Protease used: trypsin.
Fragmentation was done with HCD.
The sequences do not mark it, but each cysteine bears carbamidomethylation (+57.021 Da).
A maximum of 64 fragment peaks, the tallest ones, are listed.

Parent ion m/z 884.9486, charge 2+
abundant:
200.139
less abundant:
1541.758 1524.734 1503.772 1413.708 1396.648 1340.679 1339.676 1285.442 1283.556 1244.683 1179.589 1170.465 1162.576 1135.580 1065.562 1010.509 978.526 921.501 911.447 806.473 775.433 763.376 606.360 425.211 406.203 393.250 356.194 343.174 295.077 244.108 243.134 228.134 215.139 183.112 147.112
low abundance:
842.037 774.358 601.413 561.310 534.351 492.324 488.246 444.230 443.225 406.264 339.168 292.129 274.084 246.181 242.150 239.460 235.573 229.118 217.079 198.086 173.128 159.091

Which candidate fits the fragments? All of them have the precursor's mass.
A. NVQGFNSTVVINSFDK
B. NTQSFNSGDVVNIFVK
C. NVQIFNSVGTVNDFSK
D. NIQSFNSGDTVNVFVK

D

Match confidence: firm, 99%
Peak annotations: 147.112 y1; 200.139 a2; 228.134 b2; 242.150 int IQ; 246.181 y2; 339.168 b3-17; 356.194 b3; 393.250 y3; 425.211 b4-18; 443.225 b4; 492.324 y4; 606.360 y5; 806.473 y7; 921.501 y8; 978.526 y9; 1065.562 y10; 1162.576 y11-17; 1179.589 y11; 1413.708 y13; 1524.734 y14-17; 1541.758 y14